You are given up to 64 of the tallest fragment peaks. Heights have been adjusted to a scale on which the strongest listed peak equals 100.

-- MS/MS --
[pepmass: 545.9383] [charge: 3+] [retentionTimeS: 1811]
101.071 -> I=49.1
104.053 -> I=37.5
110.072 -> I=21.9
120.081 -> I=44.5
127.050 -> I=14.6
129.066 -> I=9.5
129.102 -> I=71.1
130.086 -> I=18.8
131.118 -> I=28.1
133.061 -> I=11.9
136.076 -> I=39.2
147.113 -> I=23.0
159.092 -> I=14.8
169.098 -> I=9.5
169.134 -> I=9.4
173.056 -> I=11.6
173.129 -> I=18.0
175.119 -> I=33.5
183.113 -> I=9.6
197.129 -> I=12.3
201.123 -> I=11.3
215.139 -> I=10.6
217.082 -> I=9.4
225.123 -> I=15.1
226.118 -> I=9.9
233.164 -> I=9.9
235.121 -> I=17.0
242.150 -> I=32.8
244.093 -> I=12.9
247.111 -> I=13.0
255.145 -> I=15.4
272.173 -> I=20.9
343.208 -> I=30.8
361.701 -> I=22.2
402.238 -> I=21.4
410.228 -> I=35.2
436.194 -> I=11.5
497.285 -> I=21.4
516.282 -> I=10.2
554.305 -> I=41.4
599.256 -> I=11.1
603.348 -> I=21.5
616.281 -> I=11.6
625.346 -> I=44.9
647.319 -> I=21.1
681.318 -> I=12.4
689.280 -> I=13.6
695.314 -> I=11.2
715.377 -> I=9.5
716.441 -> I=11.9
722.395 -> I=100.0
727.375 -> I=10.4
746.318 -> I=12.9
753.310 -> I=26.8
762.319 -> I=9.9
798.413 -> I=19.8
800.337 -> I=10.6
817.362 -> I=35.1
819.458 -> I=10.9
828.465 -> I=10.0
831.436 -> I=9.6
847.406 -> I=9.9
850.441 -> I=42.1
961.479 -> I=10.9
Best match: NSPHYFAPPAGPQPR (prob. 99%)
Theoretical neutral mass: 1634.7954 Da; Explained intensity: 44%; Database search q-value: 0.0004; Neutral mass: 1634.793 Da
Assigned peaks:
| m/z | ion |
|---|---|
| 722.395 | y7 |
| 101.071 | immonium Q |
| 625.346 | y6 |
| 120.081 | immonium F |
| 554.305 | y5 |
| 136.076 | immonium Y |
| 410.228 | y8(2+) |
| 817.362 | b7 |
| 175.119 | y1 |
| 361.701 | y7(2+) |
| 110.072 | immonium H |
| 497.285 | y4 |
| 272.173 | y2 |
| 255.145 | y2-NH3 |
| 746.318 | b6 |
| 436.194 | b4 |
| 599.256 | b5 |
| 819.458 | y8 |
| 800.337 | b7-NH3 |
| 226.118 | internal PAG |

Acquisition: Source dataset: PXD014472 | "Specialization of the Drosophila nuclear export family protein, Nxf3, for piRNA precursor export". Source species: Drosophila melanogaster. Sample details: strain: w1118; material: ovary; genotype: wild type (control); time: 3-5 days old; treatment: Nxf3 immunoprecipitation; extract: anti-Nxf3 immunoprecipitate, on-bead trypsin digest. Proteins were proteolysed with trypsin. Peptides were fragmented with HCD and the spectra were recorded on Q Exactive HF.